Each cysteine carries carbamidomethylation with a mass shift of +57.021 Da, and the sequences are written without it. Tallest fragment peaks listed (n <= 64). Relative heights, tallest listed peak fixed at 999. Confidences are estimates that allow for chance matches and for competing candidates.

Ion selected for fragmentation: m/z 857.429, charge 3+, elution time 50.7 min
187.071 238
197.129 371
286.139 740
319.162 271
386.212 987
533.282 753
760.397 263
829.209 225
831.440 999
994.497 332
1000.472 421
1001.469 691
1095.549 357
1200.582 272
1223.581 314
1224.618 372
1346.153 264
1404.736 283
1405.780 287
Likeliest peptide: LNYHGISYGTQLGATYANLFPNR - 90%
PTMs: none
Calculated monoisotopic mass: 2569.2714 Da
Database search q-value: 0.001
Protein's organism: Amycolatopsis mediterranei
Measured neutral mass: 2569.265 Da
Order not shown by the fragments: L1-A14, N18-L19, P21-R23
Marked peaks:
* 831.44 = y7
* 386.21 = y3
* 533.28 = y4
* 1095.55 = y9
* 994.50 = y8
* 760.40 = y6

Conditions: The biological source of the sample is Amycolatopsis mediterranei S699. The sample: material: cells. The proteins were cleaved with trypsin. MS instrument: Q Exactive.